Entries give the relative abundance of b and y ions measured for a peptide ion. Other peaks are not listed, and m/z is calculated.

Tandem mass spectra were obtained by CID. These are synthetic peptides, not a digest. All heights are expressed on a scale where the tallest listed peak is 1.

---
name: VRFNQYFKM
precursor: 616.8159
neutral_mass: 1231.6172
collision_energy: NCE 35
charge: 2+
peakList:
  256.177: 0.02  # b2
  259.148: 0.01  # b4^2
  278.153: 0.12  # y2
  323.177: 0.01  # b5^2
  403.245: 0.02  # b3
  404.709: 0.03  # b6^2
  425.222: 0.07  # y3
  478.243: 0.07  # b7^2
  489.231: 0.01  # y7^2
  517.288: 0.07  # b4
  542.290: 0.05  # b8^2
  567.282: 0.02  # y8^2
  588.285: 0.11  # y4
  645.347: 0.17  # b5
  716.344: 0.01  # y5
  808.410: 0.41  # b6
  830.387: 0.01  # y6
  955.478: 1.00  # b7
  977.455: 0.04  # y7
  1083.573: 0.08  # b8
  1133.556: 0.01  # y8

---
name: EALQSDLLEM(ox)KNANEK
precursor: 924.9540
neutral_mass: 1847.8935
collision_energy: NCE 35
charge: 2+
peakList:
  314.171: 0.03  # b3
  390.198: 0.02  # y3
  442.230: 0.04  # b4
  461.235: 0.10  # y4
  529.262: 0.06  # b5
  575.278: 0.09  # y5
  603.313: 0.07  # y10^2
  637.818: 0.07  # b11^2
  644.289: 0.14  # b6
  660.827: 0.01  # y11^2
  703.373: 0.21  # y6
  704.343: 0.14  # y12^2
  757.373: 0.19  # b7
  768.372: 0.17  # y13^2
  787.380: 0.07  # b14^2
  824.914: 0.12  # y14^2
  850.409: 0.63  # y7
  860.433: 1.00  # y15^2
  870.457: 0.36  # b8
  979.451: 0.21  # y8
  999.499: 0.29  # b9
  1092.535: 0.13  # y9
  1146.535: 0.08  # b10
  1205.620: 0.21  # y10
  1320.646: 0.10  # y11
  1388.673: 0.06  # b12
  1407.678: 0.07  # y12
  1459.710: 0.08  # b13
  1573.753: 0.04  # b14
  1702.795: 0.04  # b15

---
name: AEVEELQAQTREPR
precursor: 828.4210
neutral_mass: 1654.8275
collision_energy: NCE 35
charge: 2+
peakList:
  272.172: 0.57  # y2
  300.155: 0.02  # b3
  401.214: 0.05  # y3
  429.198: 0.03  # b4
  429.233: 0.03  # y7^2
  493.262: 0.02  # y8^2
  549.804: 0.22  # y9^2
  557.315: 0.02  # y4
  558.241: 0.04  # b5
  614.326: 0.27  # y10^2
  628.318: 0.01  # b11^2
  658.363: 0.03  # y5
  671.325: 0.05  # b6
  678.847: 0.03  # y11^2
  728.381: 0.74  # y12^2
  741.365: 0.01  # b13^2
  786.422: 0.03  # y6
  792.902: 0.02  # y13^2
  799.383: 0.09  # b7
  857.459: 0.03  # y7
  870.420: 0.04  # b8
  985.517: 0.02  # y8
  998.479: 0.01  # b9
  1098.601: 0.01  # y9
  1099.527: 0.01  # b10
  1227.644: 0.02  # y10
  1255.628: 0.11  # b11
  1356.687: 0.26  # y11
  1384.670: 1.00  # b12
  1455.755: 0.01  # y12
  1481.723: 0.03  # b13